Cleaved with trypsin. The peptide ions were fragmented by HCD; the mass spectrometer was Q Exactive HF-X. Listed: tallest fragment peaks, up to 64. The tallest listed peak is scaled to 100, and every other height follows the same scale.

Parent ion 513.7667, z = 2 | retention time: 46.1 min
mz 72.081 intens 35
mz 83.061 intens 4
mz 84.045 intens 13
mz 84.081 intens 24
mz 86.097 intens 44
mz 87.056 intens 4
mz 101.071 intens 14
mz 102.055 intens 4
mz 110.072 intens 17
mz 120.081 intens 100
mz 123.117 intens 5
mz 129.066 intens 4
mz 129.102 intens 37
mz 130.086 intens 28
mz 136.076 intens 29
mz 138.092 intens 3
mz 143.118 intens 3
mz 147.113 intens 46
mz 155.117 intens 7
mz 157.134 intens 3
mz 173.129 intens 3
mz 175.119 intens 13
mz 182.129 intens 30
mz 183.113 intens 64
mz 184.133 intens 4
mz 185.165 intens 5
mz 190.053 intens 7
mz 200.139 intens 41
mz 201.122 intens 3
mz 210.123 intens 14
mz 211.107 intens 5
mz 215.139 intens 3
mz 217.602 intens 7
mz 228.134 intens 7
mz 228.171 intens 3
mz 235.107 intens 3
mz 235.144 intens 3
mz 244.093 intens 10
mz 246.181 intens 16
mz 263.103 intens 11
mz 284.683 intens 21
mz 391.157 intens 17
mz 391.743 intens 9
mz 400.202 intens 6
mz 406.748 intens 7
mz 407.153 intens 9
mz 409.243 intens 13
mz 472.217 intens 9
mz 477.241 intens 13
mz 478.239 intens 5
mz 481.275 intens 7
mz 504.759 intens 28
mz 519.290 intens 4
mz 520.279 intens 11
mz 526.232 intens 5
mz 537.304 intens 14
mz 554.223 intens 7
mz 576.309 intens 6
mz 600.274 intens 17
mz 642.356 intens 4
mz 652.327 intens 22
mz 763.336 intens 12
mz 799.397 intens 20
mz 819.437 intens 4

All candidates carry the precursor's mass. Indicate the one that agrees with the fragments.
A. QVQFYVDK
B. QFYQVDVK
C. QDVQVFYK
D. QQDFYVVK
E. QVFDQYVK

Pick E, QVFDQYVK.

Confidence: secure, 99%
Matched peaks: 120.081 immonium F, 147.113 y1, 200.139 a2, 129.102 y1-H2O, 72.081 immonium V, 136.076 immonium Y, 130.086 y1-NH3, 504.759 p-H2O++, 84.081 immonium K-NH3, 652.327 y5, 799.397 y6, 600.274 b5-H2O, 246.181 y2, 210.123 b2-H2O, 101.071 a1, 537.304 y4, 409.243 y3, 84.045 immonium Q-NH3, 763.336 b6-H2O, 263.103 internal-FD, 520.279 y4-NH3, 244.093 internal-DQ, 407.153 internal-DQY, 472.217 b4-H2O, 554.223 internal-FDQY, 228.134 b2, 400.202 y6++, 211.107 b2-NH3, 519.290 y4-H2O, 228.171 y2-H2O, 235.107 internal-FD-CO